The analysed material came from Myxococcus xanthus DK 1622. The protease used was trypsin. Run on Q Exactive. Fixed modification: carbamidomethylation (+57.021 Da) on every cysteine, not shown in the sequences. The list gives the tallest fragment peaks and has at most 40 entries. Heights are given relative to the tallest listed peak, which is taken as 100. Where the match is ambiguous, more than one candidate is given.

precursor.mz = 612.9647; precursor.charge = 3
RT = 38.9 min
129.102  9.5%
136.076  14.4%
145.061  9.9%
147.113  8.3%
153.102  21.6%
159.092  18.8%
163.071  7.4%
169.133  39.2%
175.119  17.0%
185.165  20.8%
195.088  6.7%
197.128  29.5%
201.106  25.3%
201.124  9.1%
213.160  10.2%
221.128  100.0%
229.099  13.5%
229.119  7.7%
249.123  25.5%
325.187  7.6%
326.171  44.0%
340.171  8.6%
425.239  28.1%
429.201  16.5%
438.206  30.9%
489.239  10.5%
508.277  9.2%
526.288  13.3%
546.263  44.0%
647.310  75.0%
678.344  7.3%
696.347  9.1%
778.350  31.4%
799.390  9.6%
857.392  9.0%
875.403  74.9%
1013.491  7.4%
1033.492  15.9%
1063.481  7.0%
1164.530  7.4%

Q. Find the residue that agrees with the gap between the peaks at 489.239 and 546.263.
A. The peaks are 57.024 apart, matching glycine (G) with residue mass 57.021.

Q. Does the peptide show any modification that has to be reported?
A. No, there is none to report.

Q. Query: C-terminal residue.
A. R = arginine.

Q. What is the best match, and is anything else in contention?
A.
#1 TFPVEVTSTPMTGANER, 0.99

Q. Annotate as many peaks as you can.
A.
int(PV-CO) 169.133
y1+ 175.119
int(PV) 197.128
int(PM-CO) 201.106
int(VT) 201.124
a2+ 221.128
int(PM) 229.099
int(VE) 229.119
b2+ 249.123
int(PVE) 326.171
int(PVEV) 425.239
y8-H2O++ 429.201
y8++ 438.206
y4+ 489.239
int(PVEVT) 526.288
y5+ 546.263
y6+ 647.310
y7+ 778.350
y8-H2O+ 857.392
y8+ 875.403
y10+ 1063.481
y11+ 1164.530

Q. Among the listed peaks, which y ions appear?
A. y1, y4, y5, y6, y7, y8, y10 and y11.

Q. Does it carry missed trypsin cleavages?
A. Missed sites: 0.

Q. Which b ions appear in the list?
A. b2.